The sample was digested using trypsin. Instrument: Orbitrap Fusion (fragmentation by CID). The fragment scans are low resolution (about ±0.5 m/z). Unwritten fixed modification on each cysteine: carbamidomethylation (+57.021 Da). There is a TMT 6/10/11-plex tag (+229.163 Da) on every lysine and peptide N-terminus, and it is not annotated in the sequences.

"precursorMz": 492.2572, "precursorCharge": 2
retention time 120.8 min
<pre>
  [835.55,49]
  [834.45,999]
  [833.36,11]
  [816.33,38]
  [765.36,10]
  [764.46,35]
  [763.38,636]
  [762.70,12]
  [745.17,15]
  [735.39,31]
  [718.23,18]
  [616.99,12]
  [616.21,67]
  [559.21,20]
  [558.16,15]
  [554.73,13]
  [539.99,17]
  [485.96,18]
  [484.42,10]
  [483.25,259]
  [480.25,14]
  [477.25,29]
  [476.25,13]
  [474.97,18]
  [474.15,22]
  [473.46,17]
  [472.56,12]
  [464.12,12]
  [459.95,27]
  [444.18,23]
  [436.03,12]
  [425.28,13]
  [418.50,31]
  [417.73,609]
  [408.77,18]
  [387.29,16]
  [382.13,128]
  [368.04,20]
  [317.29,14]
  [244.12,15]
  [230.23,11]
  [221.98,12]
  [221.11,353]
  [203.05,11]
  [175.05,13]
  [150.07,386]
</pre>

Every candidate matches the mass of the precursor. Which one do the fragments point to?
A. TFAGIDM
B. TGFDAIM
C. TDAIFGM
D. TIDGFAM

Option: D; peptide: TIDGFAM. For the b and y ions, the match counts are 2 for A, 2 for B, 2 for C and 10 for D.

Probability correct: 0.98
Interpreted peaks:
150.07	y1
221.11	y2
444.18	b2
616.21	b4
763.38	b5
834.45	b6
816.33	b6-H2O
735.39	a5
483.25	prec-H2O++
764.46	b5 iso1
835.55	b6 iso1